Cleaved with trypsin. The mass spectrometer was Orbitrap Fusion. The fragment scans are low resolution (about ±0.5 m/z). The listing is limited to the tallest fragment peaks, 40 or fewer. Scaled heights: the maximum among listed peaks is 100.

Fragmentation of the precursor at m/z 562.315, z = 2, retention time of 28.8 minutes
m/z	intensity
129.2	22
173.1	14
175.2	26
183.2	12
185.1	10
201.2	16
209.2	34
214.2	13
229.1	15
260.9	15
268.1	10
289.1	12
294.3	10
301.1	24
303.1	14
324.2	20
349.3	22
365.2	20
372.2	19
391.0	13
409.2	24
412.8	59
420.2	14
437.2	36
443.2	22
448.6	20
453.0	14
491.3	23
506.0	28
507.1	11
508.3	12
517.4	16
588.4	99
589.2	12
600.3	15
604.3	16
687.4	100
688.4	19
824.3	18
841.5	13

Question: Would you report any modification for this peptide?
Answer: No, there is none to report.

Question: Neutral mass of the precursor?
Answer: 1122.615 Da [(m/z − 1.00728) × 2].

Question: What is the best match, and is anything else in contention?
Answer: LDAHVATLQR, almost certain, 99%

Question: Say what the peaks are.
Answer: 687.4 y_6; 588.4 y_5; 412.8 y_7++; 437.2 b_4; 506.0 y_9++; 175.2 y_1; 409.2 a_4; 688.4 y_6 13C; 201.2 a_2; 517.4 y_4; 229.1 b_2; 303.1 y_2; 508.3 a_5; 589.2 y_5 13C

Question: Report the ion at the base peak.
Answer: For m/z 687.4, the assignment is y_6: the last 6 residues (VATLQR), charge 1+.

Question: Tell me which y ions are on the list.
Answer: y1, y2, y4, y5, y6, y7 and y9.

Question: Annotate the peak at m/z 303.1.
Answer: m/z 303.1 is identified as y_2, representing the last 2 residues (QR), charge 1+.

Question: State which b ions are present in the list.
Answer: b2 and b4.